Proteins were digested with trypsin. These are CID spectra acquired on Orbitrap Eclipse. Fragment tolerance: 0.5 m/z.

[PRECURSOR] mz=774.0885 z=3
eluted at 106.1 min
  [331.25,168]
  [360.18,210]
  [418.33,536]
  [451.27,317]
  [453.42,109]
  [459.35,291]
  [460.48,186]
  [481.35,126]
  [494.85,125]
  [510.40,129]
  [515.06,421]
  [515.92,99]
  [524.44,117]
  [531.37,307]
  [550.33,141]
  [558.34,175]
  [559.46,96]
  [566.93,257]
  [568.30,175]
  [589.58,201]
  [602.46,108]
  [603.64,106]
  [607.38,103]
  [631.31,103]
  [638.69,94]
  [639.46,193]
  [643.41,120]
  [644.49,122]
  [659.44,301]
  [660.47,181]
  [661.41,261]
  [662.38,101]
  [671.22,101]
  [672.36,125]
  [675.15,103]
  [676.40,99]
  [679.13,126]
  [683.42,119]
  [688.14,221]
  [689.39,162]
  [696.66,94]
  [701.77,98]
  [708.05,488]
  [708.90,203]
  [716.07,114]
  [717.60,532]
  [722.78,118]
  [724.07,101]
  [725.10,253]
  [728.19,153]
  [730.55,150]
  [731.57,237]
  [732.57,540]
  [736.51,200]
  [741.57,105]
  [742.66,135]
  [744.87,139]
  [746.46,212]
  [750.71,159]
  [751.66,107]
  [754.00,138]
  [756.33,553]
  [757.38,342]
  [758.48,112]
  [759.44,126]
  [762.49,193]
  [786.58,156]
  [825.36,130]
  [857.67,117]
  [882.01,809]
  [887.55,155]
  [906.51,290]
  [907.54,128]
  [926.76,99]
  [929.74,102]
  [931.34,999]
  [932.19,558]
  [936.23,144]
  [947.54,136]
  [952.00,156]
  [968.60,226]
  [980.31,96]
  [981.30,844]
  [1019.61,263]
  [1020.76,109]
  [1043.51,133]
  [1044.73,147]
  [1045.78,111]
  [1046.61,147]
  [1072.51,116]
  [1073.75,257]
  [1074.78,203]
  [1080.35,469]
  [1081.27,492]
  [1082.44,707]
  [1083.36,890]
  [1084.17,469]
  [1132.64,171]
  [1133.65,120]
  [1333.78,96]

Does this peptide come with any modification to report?
Affirmative: a TMTpro tag on the N-terminus.

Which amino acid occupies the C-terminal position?
Residue: arginine (R).

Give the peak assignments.
331.25: y2
494.85: y8 2+
708.05: y12 2+
887.55: y15 2+
952.00: y16 2+
418.33: b1
906.51: b5
1019.61: b6
1132.64: b7
602.46: b8 2+
724.07: b10 2+
1073.75: b16 2+
907.54: b5 isotope
1020.76: b6 isotope
1133.65: b7 isotope

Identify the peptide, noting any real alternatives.
- [TMTpro]-LELMDIIAENVLSEDRR | confident

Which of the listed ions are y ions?
y2, y8, y12, y15 and y16.

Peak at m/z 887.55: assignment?
Identity of m/z 887.55: y15 2+ - the last 15 residues (LMDIIAENVLSEDRR), charge 2+.